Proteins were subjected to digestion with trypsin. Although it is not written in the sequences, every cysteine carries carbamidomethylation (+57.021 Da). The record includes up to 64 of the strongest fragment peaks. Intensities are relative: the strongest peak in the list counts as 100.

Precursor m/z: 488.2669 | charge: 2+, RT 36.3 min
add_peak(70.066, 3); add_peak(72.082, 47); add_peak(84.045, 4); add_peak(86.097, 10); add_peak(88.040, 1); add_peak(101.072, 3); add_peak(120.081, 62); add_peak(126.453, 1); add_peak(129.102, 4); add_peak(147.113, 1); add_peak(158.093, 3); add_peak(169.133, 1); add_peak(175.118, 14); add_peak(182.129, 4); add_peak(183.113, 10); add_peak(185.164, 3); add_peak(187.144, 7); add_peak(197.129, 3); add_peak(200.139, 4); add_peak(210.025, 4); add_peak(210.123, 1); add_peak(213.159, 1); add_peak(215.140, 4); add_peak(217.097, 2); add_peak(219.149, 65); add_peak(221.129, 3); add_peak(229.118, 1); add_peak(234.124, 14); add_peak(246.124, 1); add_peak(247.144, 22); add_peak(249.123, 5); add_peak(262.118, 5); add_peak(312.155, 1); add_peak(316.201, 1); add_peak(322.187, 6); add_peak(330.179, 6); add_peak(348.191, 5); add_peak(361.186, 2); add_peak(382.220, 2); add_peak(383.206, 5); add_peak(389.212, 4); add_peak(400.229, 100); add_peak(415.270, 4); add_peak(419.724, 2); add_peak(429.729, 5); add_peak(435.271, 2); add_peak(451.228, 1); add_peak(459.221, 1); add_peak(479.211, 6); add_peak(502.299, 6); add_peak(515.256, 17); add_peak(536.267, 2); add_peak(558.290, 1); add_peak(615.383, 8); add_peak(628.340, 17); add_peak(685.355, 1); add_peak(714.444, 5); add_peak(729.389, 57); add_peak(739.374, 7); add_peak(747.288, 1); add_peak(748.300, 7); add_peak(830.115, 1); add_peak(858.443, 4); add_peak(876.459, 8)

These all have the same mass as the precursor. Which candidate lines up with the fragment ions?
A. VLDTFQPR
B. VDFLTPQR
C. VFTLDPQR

Option C, VFTLDPQR.

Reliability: near certain
Identified fragments:
m/z 70.066: immonium P
m/z 72.082: immonium V
m/z 84.045: immonium Q-NH3
m/z 86.097: immonium L/I
m/z 88.040: immonium D
m/z 101.072: immonium Q
m/z 120.081: immonium F
m/z 158.093: y1-NH3
m/z 175.118: y1
m/z 187.144: internal TL-CO
m/z 197.129: internal TL-H2O
m/z 215.140: internal TL
m/z 219.149: a2
m/z 229.118: internal LD
m/z 247.144: b2
m/z 249.123: y4-H2O(2+)
m/z 330.179: b3-H2O
m/z 348.191: b3
m/z 382.220: y3-H2O
m/z 383.206: y3-NH3
m/z 400.229: y3
m/z 429.729: y7-H2O(2+)
m/z 515.256: y4
m/z 558.290: b5-H2O
m/z 628.340: y5
m/z 729.389: y6
m/z 858.443: y7-H2O
m/z 876.459: y7